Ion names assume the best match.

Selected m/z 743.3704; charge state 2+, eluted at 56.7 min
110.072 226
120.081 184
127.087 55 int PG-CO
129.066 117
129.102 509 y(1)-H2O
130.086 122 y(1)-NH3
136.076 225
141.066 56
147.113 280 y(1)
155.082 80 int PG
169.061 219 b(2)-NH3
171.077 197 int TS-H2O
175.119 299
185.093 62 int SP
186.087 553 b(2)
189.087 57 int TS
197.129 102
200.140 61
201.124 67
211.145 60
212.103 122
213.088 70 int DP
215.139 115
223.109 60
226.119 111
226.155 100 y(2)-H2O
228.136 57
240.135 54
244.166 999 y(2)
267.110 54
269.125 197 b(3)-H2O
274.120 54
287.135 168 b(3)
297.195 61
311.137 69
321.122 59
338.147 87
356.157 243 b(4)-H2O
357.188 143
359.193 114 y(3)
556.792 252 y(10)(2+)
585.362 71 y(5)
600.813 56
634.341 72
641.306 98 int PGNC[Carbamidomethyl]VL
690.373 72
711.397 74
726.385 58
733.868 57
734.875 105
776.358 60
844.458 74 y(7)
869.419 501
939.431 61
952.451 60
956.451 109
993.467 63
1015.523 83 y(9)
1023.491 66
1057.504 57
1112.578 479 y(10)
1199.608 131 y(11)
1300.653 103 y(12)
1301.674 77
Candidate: GQTSPGNC[Carbamidomethyl]VLLDPK
Posterior probability: 0.99
Modifications: carbamidomethylation on C8
Error: -2.1 ppm
Intensity explained: 57%
Bond coverage: 9 of 13
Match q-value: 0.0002
Source protein: Lymphocyte antigen 75 (LY75, O60449)
Residues: 1481-1494
Organism: Homo sapiens

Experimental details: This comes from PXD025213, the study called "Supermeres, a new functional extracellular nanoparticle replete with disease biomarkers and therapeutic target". The biological source of the sample is Homo sapiens. Digest: trypsin. Instrument and fragmentation method: Q Exactive Plus, HCD.